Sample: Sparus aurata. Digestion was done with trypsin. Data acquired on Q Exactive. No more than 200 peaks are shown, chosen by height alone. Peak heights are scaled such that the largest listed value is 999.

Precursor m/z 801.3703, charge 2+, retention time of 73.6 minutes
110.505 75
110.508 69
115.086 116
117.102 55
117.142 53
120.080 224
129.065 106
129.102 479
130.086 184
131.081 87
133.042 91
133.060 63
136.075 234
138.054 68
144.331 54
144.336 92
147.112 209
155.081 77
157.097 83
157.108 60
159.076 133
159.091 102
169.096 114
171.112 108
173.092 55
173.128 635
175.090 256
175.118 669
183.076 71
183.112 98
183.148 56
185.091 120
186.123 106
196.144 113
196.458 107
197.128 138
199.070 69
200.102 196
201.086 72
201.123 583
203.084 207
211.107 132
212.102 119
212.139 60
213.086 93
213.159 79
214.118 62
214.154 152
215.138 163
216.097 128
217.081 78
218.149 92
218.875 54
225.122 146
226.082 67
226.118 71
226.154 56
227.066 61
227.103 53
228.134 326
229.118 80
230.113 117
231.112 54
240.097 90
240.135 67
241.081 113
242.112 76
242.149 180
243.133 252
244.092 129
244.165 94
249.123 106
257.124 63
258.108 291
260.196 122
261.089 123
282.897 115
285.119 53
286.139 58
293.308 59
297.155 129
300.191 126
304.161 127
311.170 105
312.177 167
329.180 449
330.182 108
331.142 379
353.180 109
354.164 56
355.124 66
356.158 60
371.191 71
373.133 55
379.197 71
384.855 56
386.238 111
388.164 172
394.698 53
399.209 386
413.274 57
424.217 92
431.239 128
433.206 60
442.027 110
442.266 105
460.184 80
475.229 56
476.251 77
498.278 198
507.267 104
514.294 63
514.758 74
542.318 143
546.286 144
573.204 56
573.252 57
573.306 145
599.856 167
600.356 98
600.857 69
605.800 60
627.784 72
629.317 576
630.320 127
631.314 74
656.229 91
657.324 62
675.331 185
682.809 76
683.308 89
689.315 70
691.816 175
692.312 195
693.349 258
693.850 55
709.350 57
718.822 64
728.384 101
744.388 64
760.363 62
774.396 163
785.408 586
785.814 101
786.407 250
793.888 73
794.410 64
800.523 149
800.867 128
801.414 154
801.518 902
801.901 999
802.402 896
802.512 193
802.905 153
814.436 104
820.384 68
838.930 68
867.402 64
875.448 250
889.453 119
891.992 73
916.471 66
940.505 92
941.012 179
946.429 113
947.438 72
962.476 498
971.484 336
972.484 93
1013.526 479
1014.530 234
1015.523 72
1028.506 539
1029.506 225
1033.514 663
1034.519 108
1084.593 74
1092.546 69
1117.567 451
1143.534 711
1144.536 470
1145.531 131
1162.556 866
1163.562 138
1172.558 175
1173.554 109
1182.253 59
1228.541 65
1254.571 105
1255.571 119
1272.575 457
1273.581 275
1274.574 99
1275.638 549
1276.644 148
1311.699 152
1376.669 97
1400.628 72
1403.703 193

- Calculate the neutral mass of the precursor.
  1600.726 Da, found by subtracting 1.00728 from the m/z and multiplying the difference by 2.

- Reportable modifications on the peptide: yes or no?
  Negative.

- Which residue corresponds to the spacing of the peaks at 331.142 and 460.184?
  Gap: 129.042 | Match: glutamate (E) | Residue mass: 129.043

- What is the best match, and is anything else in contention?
  MAQENGWGVMVSHR 0.99

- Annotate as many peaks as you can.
  175.12 = y1 | 312.18 = y2 | 399.21 = y3 | 498.28 = y4 | 629.32 = y5 | 728.38 = y6 | 785.41 = y7 | 971.48 = y8 | 1028.51 = y9 | 514.76 = y9(2+) | 203.08 = b2 | 331.14 = b3 | 460.18 = b4 | 157.11 = y1-H2O | 1254.57 = y11-NH3 | 627.78 = y11-NH3(2+) | 691.82 = y12-NH3(2+) | 175.09 = a2 | 330.18 = VMV internal | 159.09 = imm. W | 630.32 = y5 iso1 | 692.31 = y12-NH3(2+) iso1 | 786.41 = y7 iso1 | 972.48 = y8 iso1 | 1029.51 = y9 iso1 | 1255.57 = y11-NH3 iso1

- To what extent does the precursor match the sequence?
  A theoretical m/z of 801.3692 puts the error at +1.4 ppm.

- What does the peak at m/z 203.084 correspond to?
  That peak, m/z 203.084, is b2: the first 2 residues (MA), charge 1+.

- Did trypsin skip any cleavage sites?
  No site was missed.

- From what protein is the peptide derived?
  phosphopyruvate hydratase (eno1b, A0A671XLB5), residues 415 to 428.